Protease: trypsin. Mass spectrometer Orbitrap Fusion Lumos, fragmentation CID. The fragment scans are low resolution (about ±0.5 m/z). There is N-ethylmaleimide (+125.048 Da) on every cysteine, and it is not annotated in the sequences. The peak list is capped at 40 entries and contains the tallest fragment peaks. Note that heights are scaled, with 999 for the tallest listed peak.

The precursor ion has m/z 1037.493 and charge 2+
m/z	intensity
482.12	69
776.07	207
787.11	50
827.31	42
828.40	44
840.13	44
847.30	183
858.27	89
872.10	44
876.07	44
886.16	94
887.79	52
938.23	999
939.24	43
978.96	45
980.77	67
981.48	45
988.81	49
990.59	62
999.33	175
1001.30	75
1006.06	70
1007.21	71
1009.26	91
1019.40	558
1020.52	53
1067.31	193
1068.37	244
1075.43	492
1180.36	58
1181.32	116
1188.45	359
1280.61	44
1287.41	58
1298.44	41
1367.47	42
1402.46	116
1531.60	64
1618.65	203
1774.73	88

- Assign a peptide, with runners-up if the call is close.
  * IWGVSEDVLCAGNDETLK: 99%

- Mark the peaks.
  y(7) 776.07
b(7) 787.11
y(8) 847.30
a(8) 858.27
b(8) 886.16
y(16)^2 887.79
y(17)^2 980.77
b(9)-H2O 981.48
b(9) 999.33
y(9) 1075.43
y(10) 1188.45
b(11)-H2O 1280.61
y(11) 1287.41
b(11) 1298.44
y(12) 1402.46
y(13) 1531.60
y(14) 1618.65
y(16) 1774.73

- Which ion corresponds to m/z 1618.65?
  m/z 1618.65 is assigned as y(14), that is, the last 14 residues (SEDVLCAGNDETLK), charge 1+.

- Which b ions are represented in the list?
  b7, b8, b9 and b11.

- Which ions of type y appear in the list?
  y7, y8, y9, y10, y11, y12, y13, y14, y16 and y17.